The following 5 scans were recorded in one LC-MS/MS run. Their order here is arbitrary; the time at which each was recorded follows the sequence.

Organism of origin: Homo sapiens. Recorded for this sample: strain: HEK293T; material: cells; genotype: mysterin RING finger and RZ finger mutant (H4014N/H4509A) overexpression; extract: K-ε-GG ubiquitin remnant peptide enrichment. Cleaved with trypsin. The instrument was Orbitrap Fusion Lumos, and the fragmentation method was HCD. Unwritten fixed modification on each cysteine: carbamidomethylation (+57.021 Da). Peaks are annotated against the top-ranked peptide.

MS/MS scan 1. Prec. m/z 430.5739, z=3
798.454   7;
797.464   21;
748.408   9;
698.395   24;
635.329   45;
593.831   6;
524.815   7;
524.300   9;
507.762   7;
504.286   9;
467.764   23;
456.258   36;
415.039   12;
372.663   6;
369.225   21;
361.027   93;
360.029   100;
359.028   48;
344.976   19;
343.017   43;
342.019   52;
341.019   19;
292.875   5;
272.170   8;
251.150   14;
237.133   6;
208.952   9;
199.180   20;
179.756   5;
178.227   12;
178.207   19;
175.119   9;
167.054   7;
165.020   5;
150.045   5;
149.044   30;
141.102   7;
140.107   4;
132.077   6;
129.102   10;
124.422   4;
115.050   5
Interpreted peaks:
mz,ion
175.119,y1+ +R
272.170,y2+ +P
369.225,y3+ +P
456.258,y4+ +S
698.395,y5+ +K[+114.0429]
797.464,y6+ +V
467.764,y7++ +H
524.300,y8++ +I
Interpretation: NQIHVK[+114.0429]SPPR (0.99)
Elution time: 33.1 minutes

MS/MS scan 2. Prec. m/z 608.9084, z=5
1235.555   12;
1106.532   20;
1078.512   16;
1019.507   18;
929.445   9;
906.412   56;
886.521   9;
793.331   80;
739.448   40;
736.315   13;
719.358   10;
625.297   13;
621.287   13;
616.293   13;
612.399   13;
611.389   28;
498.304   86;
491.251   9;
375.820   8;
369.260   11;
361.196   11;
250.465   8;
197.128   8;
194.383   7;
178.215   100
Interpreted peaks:
mz,ion
361.196,y2+ +WR
621.287,y4+ +ME
736.315,y5+ +D
793.331,y6+ +G
906.412,y7+ +L
1019.507,y8+ +L
1106.532,y9+ +S
1235.555,y10+ +E
929.445,y14++
369.260,b3+ +RLV
498.304,b4+ +E
611.389,b5+ +I
739.448,b6+ +Q
886.521,b7+ +F
Interpretation: RLVEIQFPAEHGWK[+114.0429]ESLLGDMEWR (0.99)
Elution time: 89.1 minutes

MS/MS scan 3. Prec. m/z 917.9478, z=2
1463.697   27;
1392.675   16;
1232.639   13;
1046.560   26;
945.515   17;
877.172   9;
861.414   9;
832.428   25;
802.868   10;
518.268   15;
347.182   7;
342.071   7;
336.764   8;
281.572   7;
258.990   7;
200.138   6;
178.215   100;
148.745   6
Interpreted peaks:
mz,ion
518.268,y5+
832.428,y8+ +SNI
945.515,y9+ +I
1046.560,y10+ +T
1232.639,y11+ +W
1392.675,y12+ +C
1463.697,y13+ +A
Interpretation: K[+114.0429]EACWTISNITAGNR (0.99)
Elution time: 59.6 minutes

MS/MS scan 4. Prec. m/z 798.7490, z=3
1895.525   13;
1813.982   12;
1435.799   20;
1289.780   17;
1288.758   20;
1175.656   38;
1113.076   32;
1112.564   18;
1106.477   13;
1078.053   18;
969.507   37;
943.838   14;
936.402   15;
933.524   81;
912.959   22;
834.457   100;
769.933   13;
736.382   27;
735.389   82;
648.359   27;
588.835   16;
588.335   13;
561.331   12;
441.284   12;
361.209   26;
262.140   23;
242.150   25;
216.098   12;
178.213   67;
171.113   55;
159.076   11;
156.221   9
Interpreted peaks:
mz,ion
262.140,y2+ +DK
361.209,y3+ +V
561.331,y5+ +SI
648.359,y6+ +S
735.389,y7+ +S
834.457,y8+ +V
933.524,y9+ +V
1175.656,y10+ +K[+114.0429]
588.335,y10++
1288.758,y11+ +L
1435.799,y12+ +F
912.959,y15++ +DCN
969.507,y16++ +L
1112.564,y19++ +ASQ
171.113,b2+ +AV
242.150,b3+ +A
1106.477,b10+
159.076,internal-AS
216.098,internal-SQ
441.284,internal-K[+114.0429]VV
588.835,y10++ isotope
Interpretation: AVASQLDCNFLK[+114.0429]VVSSSIVDK (0.99)
Elution time: 89.9 minutes

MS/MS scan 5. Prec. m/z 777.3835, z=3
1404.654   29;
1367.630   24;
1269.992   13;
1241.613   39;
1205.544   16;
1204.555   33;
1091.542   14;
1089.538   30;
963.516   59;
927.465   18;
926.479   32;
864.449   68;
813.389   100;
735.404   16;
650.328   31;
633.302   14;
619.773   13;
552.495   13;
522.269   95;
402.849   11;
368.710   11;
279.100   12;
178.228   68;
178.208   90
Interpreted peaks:
mz,ion
522.269,y4+
650.328,y5+ +Q
813.389,y6+ +Y
926.479,y7+ +L
1089.538,y8+ +Y
1204.555,y9+ +D
1367.630,y10+ +Y
735.404,b6+
864.449,b7+ +E
963.516,b8+ +V
1241.613,b10+ +YD
633.302,y5-NH3+
279.100,internal-YD
Interpretation: HILELEEVYDYLYQPSYR (0.99)
Elution time: 94.5 minutes